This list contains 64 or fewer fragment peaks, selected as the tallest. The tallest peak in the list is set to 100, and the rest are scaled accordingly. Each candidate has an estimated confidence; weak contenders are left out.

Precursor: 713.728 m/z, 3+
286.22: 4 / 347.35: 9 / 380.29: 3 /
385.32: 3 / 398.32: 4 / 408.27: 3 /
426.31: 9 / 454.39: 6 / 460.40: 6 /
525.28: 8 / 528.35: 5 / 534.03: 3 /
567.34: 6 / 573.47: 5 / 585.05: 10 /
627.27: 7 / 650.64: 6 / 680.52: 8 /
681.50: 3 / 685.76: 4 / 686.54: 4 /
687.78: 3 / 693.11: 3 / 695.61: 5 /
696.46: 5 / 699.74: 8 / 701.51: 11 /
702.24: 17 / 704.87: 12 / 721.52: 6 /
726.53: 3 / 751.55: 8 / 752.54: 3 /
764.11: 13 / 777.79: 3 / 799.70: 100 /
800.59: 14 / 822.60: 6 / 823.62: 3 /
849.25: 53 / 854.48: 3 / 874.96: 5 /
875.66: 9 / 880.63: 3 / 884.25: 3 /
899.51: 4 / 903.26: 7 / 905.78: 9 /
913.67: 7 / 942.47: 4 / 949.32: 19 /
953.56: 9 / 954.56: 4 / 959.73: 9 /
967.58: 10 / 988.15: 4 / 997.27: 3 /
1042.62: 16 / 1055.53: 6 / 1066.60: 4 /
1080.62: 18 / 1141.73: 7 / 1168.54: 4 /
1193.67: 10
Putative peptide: QNSLVAESMLIMAAIIHLGK
Reliability: confident, 99%
PTMs: none | Formula: C94H163N25O27S2 | Explained intensity: 53% | Backbone bonds with an ion: 13 of 19 | Precursor neutral mass: 2138.162 Da | Residues whose order the peaks leave open: Q1-N2, S8-L10, H17-K20
Peak annotations: y15 2+ (799.70); y16 2+ (849.25); y18 2+ (949.32); y14 2+ (764.11); b11-H2O 2+ (585.05); y9 (953.56); b4-NH3 (426.31); b18-H2O 2+ (959.73); y17 2+ (905.78); y7 (751.55); y6 (680.52); y13 2+ (699.74); y4 (454.39); y8 (822.60); y5 (567.34); b10-H2O (1055.53); b9-H2O (942.47); y9 M+1 (954.56); y10 (1066.60); y8 M+1 (823.62); y10 2+ (534.03); y6 M+1 (681.50); y7 M+1 (752.54)

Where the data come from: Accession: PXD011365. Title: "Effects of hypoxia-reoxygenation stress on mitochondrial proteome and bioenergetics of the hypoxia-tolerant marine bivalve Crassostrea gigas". Species of origin: Magallana gigas. Recorded for this sample: material: gill mitochondria; extract: phosphoprotein-enriched mitochondrial proteins. Protease: trypsin. Fragment masses are of low resolution, good to about 0.5 m/z.